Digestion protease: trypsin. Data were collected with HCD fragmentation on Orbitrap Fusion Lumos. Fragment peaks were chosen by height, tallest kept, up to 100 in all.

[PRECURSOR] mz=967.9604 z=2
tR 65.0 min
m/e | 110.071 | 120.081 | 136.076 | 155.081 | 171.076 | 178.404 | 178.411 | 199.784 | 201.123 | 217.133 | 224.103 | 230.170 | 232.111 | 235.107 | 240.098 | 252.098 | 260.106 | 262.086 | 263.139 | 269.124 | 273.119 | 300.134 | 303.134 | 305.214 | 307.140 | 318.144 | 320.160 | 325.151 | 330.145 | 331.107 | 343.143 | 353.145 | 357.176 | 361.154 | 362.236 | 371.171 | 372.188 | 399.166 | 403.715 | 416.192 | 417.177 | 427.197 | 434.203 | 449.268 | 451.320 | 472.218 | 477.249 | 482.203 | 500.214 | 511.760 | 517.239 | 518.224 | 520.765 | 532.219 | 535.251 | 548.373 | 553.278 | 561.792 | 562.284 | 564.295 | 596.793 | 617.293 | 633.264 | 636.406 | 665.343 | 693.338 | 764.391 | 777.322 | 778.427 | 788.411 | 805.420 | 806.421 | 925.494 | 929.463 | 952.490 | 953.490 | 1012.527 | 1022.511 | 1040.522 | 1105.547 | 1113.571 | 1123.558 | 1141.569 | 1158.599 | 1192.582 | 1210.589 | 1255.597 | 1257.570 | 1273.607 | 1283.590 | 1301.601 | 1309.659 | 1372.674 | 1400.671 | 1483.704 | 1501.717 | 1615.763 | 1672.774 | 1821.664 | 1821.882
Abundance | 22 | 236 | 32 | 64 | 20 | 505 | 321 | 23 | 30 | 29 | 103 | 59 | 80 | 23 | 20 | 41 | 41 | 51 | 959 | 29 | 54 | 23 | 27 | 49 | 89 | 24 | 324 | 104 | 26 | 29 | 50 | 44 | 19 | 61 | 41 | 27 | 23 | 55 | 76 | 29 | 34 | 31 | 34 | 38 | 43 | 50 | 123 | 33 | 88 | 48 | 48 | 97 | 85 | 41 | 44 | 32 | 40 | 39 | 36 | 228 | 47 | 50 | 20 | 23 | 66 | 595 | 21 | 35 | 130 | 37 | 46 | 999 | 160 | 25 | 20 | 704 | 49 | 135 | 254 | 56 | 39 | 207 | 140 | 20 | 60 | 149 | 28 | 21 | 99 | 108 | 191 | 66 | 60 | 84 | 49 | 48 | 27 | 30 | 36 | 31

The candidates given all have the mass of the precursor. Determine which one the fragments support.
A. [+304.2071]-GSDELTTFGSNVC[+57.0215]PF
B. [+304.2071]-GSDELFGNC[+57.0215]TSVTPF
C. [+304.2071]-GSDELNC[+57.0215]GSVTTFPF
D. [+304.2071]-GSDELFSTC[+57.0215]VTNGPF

D, [+304.2071]-GSDELFSTC[+57.0215]VTNGPF. The b and y ions that match come to 7 for A, 8 for B, 7 for C and 17 for D.

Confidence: 0.99
Marked peaks:
immonium F	120.081
internal GP	155.081
internal VT	201.123
internal C[+57.0215]V-CO	232.111
internal FS	235.107
internal C[+57.0215]V	260.106
internal TC[+57.0215]	262.086
y2	263.139
internal NGP	269.124
internal TNG	273.119
intact tag	305.214
y3	320.160
internal TC[+57.0215]V-H2O	343.143
internal TC[+57.0215]V	361.154
b1	362.236
internal VTNG	372.188
y4-H2O	416.192
y4-NH3	417.177
y4	434.203
b2	449.268
y5-H2O	517.239
y5-NH3	518.224
y5	535.251
b3	564.295
y6-NH3	617.293
a4	665.343
b4	693.338
y7-NH3	777.322
a5	778.427
b5-H2O	788.411
b5	806.421
a6	925.494
b6	953.490
a7	1012.527
b7-H2O	1022.511
b7	1040.522
a8	1113.571
b8-H2O	1123.558
b8	1141.569
a9	1273.607
b9-H2O	1283.590
b9	1301.601
a10	1372.674
b10	1400.671
b11-H2O	1483.704
b11	1501.717
b12	1615.763
b13	1672.774